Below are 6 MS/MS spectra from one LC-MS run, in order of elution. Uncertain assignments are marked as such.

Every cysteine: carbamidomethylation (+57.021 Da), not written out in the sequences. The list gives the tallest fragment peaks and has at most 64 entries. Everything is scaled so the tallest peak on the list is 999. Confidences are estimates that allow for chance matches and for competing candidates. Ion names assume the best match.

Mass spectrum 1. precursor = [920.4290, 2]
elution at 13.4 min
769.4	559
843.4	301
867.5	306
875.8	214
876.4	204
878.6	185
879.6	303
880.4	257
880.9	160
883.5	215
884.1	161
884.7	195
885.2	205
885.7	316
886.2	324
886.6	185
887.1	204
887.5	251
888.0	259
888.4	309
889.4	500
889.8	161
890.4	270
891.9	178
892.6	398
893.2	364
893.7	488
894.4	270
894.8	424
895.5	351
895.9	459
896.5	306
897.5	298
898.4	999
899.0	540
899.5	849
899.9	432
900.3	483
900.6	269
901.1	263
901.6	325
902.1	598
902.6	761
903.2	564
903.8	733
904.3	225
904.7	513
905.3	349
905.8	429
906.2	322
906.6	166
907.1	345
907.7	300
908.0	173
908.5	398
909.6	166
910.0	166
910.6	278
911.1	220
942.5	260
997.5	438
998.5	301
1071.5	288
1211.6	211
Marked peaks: y6 769.4 | b8 843.4 | y7 898.4 | b9 942.5 | y8 997.5 | y8 M+1 998.5 | b10 1071.5 | y10 1211.6
Top candidate: GLDTELDVVEGM[Oxidation]QFDR - weak, 50%

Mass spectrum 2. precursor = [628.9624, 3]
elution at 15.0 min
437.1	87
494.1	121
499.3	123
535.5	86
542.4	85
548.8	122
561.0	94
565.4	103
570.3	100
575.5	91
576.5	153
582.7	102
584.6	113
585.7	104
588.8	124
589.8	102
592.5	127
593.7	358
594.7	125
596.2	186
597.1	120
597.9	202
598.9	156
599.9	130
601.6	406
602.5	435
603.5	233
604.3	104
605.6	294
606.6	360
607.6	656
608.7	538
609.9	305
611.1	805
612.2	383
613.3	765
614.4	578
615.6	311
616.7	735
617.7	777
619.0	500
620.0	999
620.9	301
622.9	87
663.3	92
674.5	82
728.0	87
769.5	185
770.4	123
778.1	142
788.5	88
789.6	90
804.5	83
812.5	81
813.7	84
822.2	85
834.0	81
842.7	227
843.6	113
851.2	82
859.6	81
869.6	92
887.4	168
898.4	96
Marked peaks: y3 437.1 | y8²⁺ 499.3 | y9²⁺ 548.8 | y4 565.4 | y10²⁺ 606.6 | y6 769.5 | y13²⁺ 778.1 | b7 788.5 | y14²⁺ 842.7 | b8 887.4 | y7 898.4
Top candidate: SLETELDVVEGM[Oxidation]QFDR as its M+1 isotope - moderate, 70%

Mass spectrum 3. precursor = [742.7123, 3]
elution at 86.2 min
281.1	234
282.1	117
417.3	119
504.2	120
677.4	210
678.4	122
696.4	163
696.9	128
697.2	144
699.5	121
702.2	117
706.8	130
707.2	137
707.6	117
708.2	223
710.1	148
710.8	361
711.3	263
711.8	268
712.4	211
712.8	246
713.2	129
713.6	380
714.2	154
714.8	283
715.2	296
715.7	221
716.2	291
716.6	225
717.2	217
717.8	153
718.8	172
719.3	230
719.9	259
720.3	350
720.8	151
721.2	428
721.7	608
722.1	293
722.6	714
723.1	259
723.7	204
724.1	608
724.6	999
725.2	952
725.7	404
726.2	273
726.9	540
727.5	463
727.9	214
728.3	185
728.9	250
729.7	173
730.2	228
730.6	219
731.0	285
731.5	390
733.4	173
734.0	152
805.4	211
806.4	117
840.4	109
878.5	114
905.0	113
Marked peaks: y6 677.4 | y6 M+1 678.4 | b14²⁺ 710.8 | y20³⁺ 713.6 | y7 805.4 | y7 M+1 806.4
Top candidate: SSITATLM[Oxidation]LGNESVQSESARK as its M+1 isotope - weak, 50%; LGDVQTLIADTGYCSEKNIK as its M+1 isotope - very weak, 10%
More than one peptide fits the precursor and some of the fragments.

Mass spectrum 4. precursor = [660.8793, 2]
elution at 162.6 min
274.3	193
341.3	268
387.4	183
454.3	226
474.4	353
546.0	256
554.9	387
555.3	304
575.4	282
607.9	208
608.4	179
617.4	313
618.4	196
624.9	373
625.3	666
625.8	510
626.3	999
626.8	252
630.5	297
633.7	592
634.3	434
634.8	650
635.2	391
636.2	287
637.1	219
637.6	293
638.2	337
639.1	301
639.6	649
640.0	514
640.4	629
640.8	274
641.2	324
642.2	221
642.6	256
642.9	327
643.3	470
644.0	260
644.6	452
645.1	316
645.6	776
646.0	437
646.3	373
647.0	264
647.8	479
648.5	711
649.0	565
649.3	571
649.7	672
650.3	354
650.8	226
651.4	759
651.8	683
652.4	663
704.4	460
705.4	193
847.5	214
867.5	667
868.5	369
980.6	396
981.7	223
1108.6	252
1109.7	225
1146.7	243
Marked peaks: y2 274.3 | b3 341.3 | y3 387.4 | b4 454.3 | y4 474.4 | y9-H2O²⁺ 546.0 | y9²⁺ 554.9 | y5 575.4 | b5 617.4 | parent-H2O²⁺ 651.8 | y6 704.4 | y6 M+1 705.4 | b7 847.5 | y7 867.5 | y7 M+1 868.5 | y8 980.6 | y8 M+1 981.7 | y9 1108.6 | y9 M+1 1109.7 | b10 1146.7
Top candidate: LVQLYETSLVR - strong, 85%
Bonds covered: 9 of 10
Residues whose order the peaks leave open: L1-V2

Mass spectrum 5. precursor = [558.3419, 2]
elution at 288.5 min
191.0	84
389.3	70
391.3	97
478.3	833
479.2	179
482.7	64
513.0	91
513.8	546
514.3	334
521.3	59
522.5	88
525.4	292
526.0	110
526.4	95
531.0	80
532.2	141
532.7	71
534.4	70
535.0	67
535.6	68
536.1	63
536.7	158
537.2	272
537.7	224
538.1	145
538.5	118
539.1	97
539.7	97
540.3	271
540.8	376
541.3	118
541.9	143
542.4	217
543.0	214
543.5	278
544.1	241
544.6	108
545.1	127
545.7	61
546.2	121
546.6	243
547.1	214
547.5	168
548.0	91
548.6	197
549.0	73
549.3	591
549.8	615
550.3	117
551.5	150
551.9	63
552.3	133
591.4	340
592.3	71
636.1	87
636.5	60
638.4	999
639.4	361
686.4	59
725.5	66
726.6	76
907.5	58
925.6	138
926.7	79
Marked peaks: y2 191.0 | y4 391.3 | y5 478.3 | y5 M+1 479.2 | b5 525.4 | parent-H2O²⁺ 549.8 | y6 591.4 | y6 M+1 592.3 | b6 638.4 | b6 M+1 639.4 | b7 725.5 | b9-H2O 907.5 | b9 925.6 | b9 M+1 926.7
Top candidate: LIAQVISSLTA - very weak, 30%

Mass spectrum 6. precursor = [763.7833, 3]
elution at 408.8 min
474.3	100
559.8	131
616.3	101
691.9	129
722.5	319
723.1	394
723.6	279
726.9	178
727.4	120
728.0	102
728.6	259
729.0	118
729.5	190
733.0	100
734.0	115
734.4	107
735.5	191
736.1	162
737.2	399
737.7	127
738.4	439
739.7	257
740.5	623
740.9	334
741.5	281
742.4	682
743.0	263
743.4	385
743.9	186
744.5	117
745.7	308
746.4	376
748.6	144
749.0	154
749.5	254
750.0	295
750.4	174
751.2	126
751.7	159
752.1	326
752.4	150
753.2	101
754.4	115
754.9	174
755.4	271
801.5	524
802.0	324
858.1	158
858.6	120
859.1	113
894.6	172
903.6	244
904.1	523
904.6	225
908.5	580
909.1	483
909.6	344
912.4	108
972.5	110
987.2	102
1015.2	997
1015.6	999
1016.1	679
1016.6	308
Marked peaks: b8²⁺ 474.3 | y12²⁺ 728.6
Top candidate: LKFNFSPLELLKDEIITLR - very weak, 30%

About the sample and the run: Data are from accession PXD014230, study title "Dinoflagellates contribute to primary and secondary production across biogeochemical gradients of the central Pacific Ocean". Filters extracted with SDS detergent method; 2 µg peptides injected on Dionex RSLCnano with online 2D active modulation, Orbitrap Fusion, MS1 380-1580 m/z at 240K resolution, data-dependent MS2. Sample conditions: organism: marine plankton community; material: particulate biomass on filter; setting: 500 m depth; station: 5. Digestion enzyme: trypsin. Acquisition instrument: Orbitrap Fusion. Fragment tolerance: 0.5 m/z.